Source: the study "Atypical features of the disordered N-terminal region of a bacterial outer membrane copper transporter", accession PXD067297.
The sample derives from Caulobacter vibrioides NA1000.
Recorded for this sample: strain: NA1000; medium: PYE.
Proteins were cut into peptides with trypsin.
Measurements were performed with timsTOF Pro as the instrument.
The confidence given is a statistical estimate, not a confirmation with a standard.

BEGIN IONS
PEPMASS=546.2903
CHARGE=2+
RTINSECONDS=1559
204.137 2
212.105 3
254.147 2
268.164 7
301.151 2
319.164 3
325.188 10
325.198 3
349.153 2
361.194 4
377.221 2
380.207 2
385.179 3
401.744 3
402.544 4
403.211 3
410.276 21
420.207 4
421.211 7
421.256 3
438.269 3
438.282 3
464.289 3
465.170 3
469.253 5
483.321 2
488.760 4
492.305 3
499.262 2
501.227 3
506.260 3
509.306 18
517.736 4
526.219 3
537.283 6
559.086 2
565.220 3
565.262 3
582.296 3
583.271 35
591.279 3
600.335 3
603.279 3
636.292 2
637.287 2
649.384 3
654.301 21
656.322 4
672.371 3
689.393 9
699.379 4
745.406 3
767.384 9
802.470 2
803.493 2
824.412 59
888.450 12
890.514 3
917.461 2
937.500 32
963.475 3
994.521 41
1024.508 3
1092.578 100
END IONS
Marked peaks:
824.41 y8+
994.52 y10+
583.27 y5+
937.50 y9+
654.30 y6+
410.28 a5+
509.31 b6+
888.45 b9+
325.19 b4+
767.38 y7+
268.16 b3+
537.28 p-H2O++
469.25 y9++
420.21 y4+
488.76 y10-H2O++
319.16 y3+
565.26 y5-H2O+
438.27 b5+
672.37 b7+
636.29 y6-H2O+
204.14 y2+
301.15 y3-H2O+
637.29 y6-NH3+
Best hit: PGIGLAYTDGK
How sure: secure
Mods: none
Calculated monoisotopic mass: 1090.5659 Da
Mass error: +0.2 ppm
Share of listed intensity explained: 57%
Bond coverage: 9 of 10
Protein match: Lipid A 3-O-deacylase PagL (CCNA_03202, A0A0H3CBQ1)
Order taken from the database: G10-K11